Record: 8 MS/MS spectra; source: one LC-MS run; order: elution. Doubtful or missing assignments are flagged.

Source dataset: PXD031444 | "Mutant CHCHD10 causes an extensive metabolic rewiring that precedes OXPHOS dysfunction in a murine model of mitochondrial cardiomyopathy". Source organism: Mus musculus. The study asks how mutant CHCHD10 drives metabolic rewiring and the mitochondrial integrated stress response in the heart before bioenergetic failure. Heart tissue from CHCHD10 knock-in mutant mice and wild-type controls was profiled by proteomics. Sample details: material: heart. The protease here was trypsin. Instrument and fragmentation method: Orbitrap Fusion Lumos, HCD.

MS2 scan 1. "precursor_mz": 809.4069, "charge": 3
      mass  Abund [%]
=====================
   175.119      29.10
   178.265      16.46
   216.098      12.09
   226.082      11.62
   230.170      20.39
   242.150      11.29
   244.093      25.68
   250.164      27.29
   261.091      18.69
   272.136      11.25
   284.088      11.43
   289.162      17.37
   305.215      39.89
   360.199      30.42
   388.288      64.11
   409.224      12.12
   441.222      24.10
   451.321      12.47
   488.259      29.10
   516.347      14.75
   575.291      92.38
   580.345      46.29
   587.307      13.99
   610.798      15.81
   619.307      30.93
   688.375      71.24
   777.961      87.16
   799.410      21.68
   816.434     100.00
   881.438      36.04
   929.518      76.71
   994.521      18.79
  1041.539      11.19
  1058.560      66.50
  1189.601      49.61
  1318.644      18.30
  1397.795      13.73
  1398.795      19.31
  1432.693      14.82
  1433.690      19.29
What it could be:
1. K(tmtpro)M(ox)EGDLNEMEIQLSQANR - 0.90
2. (tmtpro)-KM(ox)EGDLNEMEIQLSQANR - 0.05
These differ only in where the modification sits.
Chemical formula: C93[13C]7H169N27[15N]2O36S2
Peaks accounted for (top candidate): y1+ (175.12) | SQ internal (216.10) | NE-H2O internal (226.08) | IQ internal (242.15) | NE internal (244.09) | EM internal (261.09) | y2-NH3+ (272.14) | y2+ (289.16) | tag ion (305.22) | y3+ (360.20) | b5++ (441.22) | y4+ (488.26) | b2-CH4SO+ (516.35) | y5+ (575.29) | b2+ (580.35) | b8-NH3++ (610.80) | b8++ (619.31) | y6+ (688.38) | y7-NH3+ (799.41) | y7+ (816.43) | b5+ (881.44) | y8+ (929.52) | b6+ (994.52) | y9-NH3+ (1041.54) | y9+ (1058.56) | y10+ (1189.60) | y11+ (1318.64) | y12+ (1432.69) | b10-CH4SO+ (1433.69)

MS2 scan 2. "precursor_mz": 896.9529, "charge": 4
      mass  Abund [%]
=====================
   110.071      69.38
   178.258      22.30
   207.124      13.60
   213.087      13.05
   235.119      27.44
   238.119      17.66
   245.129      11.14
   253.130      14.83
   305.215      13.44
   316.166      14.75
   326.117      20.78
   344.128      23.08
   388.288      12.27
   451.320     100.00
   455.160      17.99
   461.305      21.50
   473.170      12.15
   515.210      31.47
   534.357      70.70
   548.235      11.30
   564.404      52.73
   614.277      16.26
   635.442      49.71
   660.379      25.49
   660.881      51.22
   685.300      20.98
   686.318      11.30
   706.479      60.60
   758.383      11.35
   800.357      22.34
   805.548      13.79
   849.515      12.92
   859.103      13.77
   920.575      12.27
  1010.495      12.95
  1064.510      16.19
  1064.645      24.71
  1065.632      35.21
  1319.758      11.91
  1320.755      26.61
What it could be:
1. TK(tmtpro)PFAWGDGNHTLFHNPHVNPLPTGYEHP - 0.60
2. anything else - 0.40
Peaks accounted for: imm. H (110.07) | y2-H2O+ (235.12) | y2+ (253.13) | tag ion (305.22) | PFA internal (316.17) | b2+ (534.36) | PTGYE internal (548.24) | y6-H2O+ (685.30) | b11++ (758.38) | y7+ (800.36) | b5+ (849.52) | b20+++ (859.10) | y9+ (1010.50)

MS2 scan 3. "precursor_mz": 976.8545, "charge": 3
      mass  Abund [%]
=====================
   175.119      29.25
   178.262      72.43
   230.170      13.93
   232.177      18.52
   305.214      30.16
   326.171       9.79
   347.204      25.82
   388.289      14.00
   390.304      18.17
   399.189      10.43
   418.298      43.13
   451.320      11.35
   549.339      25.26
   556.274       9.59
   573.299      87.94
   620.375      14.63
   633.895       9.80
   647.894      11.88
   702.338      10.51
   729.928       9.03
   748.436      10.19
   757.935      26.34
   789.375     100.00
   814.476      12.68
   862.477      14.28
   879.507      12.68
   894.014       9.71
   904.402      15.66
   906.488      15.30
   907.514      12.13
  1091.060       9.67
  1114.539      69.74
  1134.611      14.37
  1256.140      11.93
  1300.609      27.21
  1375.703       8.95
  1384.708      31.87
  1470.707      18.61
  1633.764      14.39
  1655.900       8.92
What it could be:
1. (tmtpro)-IMAQNK(tmtpro)YGIGEPLDSEPETAR selected as M+1 - 0.99
Chemical formula: C115[13C]14H209N29[15N]4O41S
Species: Mus musculus
Peaks accounted for: y1+ (175.12) | tag ion (305.21) | PLD internal (326.17) | y3+ (347.20) | a1+ (390.30) | PETA internal (399.19) | b1+ (418.30) | b2+ (549.34) | y5-NH3+ (556.27) | y5+ (573.30) | b3+ (620.38) | b6++ (647.89) | y6+ (702.34) | b4+ (748.44) | b8++ (757.94) | y7+ (789.38) | b9++ (814.48) | b5+ (862.48) | y8+ (904.40) | b11++ (907.51) | y10+ (1114.54) | y12+ (1300.61) | y14+ (1470.71) | y15+ (1633.76)

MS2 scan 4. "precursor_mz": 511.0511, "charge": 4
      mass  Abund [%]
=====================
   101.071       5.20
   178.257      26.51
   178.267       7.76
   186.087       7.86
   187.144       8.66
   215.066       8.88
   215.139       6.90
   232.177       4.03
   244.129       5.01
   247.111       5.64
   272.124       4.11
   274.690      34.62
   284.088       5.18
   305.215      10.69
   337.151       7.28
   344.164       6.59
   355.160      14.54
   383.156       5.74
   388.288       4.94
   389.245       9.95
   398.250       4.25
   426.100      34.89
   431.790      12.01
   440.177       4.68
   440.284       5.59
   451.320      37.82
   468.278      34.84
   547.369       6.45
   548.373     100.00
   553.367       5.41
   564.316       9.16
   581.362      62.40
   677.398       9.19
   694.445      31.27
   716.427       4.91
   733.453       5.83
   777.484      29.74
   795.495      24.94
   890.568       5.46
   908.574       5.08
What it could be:
1. (tmtpro)-YILTIEN(deam)GVGQPK(tmtpro) - 0.90
Chemical formula: C81[13C]14H155N17[15N]4O27
Species: Mus musculus
Peaks accounted for: imm. Q (101.07) | GQ internal (186.09) | LT-CO internal (187.14) | LT internal (215.14) | N(deam)GV internal (272.12) | y2++ (274.69) | tag ion (305.22) | a1+ (440.28) | y1+ (451.32) | b1+ (468.28) | y2+ (548.37) | a2+ (553.37) | b2+ (581.36) | b3+ (694.45) | y4-NH3+ (716.43) | y4+ (733.45) | b4-H2O+ (777.48) | b4+ (795.50) | b5-H2O+ (890.57) | b5+ (908.57)

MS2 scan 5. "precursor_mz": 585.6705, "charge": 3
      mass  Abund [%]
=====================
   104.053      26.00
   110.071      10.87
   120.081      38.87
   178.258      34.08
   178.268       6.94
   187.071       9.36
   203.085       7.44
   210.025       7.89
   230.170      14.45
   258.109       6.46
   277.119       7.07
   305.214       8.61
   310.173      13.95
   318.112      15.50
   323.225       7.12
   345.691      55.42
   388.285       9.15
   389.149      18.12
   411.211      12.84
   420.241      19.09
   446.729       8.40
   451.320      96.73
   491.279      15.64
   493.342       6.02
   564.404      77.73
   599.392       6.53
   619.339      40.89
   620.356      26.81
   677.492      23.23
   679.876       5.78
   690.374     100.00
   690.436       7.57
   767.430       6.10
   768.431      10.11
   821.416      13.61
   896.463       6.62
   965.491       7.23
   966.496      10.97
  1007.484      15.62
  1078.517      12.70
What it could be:
1. (tmtpro)-N(deam)AQAMADALLK(tmtpro) - 0.99
Chemical formula: C64[13C]14H133N15[15N]4O23S
Species: Mus musculus
Peaks accounted for: imm. M (104.05) | AD internal (187.07) | AM internal (203.09) | ADA internal (258.11) | tag ion (305.21) | MAD internal (318.11) | AMAD internal (389.15) | b1+ (420.24) | y1+ (451.32) | b2+ (491.28) | y2+ (564.40) | b3+ (619.34) | y3+ (677.49) | b4+ (690.37) | b5+ (821.42) | b7+ (1007.48) | b8+ (1078.52)

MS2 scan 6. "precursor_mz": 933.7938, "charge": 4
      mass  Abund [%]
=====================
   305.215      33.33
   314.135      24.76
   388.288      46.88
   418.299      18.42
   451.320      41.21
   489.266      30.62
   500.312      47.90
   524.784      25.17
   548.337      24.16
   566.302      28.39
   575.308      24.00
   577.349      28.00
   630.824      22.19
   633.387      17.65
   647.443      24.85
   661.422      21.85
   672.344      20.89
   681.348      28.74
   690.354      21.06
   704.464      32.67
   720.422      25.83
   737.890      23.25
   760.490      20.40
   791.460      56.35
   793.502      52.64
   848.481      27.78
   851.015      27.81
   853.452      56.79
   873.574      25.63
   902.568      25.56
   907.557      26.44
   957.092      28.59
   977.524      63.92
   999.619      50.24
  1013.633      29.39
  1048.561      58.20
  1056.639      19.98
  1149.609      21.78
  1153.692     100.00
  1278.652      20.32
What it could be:
1. (tmtpro)-LTNSAGEATETLNVIVLDK(tmtpro)PGPPTGPVK(tmtpro) selected as M+1 - 0.99
Chemical formula: C148[13C]21H283N35[15N]6O51
Species: Mus musculus
Peaks accounted for: tag ion (305.22) | b1+ (418.30) | y1+ (451.32) | y7++ (500.31) | DK(tmtpro) internal (548.34) | y9++ (577.35) | b3+ (633.39) | y3+ (647.44) | LDK(tmtpro) internal (661.42) | y4+ (704.46) | b4+ (720.42) | VLDK(tmtpro) internal (760.49) | b5+ (791.46) | y10++ (793.50) | b6+ (848.48) | y11++ (851.02) | y6+ (902.57) | y12++ (907.56) | y13++ (957.09) | b7+ (977.52) | y7+ (999.62) | y14++ (1013.63) | b8+ (1048.56) | y8+ (1056.64) | b9+ (1149.61) | y9+ (1153.69) | b10+ (1278.65)

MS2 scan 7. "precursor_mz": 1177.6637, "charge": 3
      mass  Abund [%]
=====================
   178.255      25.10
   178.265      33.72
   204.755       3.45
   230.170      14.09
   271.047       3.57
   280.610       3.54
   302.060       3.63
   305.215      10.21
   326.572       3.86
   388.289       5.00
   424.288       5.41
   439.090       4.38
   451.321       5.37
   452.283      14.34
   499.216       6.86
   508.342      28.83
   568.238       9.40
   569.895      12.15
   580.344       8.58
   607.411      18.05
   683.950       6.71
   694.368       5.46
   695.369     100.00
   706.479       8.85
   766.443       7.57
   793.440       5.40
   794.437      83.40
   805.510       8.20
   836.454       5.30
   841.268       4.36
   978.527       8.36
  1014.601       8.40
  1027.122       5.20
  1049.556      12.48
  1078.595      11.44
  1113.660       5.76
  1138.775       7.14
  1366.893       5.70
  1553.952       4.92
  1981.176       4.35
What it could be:
1. (tmtpro)-FQDVPSAGGESVAGGGTVATALDK(tmtpro)VVGK(tmtpro) selected as M+1 - 0.99
Chemical formula: C137[13C]21H260N34[15N]6O49
Species: Mus musculus
Peaks accounted for: tag ion (305.22) | a1+ (424.29) | y1+ (451.32) | b1+ (452.28) | PSAGGE internal (499.22) | y2+ (508.34) | y5++ (569.90) | b2+ (580.34) | y3+ (607.41) | y7++ (683.95) | b3+ (695.37) | y4+ (706.48) | a4+ (766.44) | b4+ (794.44) | y10++ (805.51) | b6+ (978.53) | b7+ (1049.56) | y5+ (1138.78) | y7+ (1366.89)

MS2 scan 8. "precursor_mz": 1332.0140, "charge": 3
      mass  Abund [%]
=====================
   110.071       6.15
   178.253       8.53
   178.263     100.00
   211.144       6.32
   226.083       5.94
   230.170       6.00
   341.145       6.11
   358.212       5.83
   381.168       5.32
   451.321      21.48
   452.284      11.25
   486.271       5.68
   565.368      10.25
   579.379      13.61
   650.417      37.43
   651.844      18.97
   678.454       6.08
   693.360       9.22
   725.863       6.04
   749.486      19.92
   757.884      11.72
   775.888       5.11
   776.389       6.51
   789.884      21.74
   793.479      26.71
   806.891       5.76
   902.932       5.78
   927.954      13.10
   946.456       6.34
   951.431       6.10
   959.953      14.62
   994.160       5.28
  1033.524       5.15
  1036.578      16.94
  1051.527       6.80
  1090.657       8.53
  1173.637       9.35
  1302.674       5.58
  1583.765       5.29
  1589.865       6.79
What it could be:
1. (tmtpro)-FILDGWHEM(ox)EPENPLFQPSPSMNNLVAQK(tmtpro) selected as M+1 - 0.98
Chemical formula: C168[13C]14H276N40[15N]4O52S2
Species: Mus musculus
Peaks accounted for: imm. H (110.07) | PL internal (211.14) | PEN internal (341.15) | PLF internal (358.21) | GWH internal (381.17) | y1+ (451.32) | b1+ (452.28) | PLFQ internal (486.27) | b2+ (565.37) | y2+ (579.38) | y3+ (650.42) | b8++ (651.84) | b3+ (678.45) | y4+ (749.49) | b10++ (789.88) | b4+ (793.48) | b12++ (902.93) | b13-NH3++ (951.43) | b13++ (959.95) | b6+ (1036.58) | y7+ (1090.66) | b7+ (1173.64) | b8+ (1302.67) | y12+ (1589.87)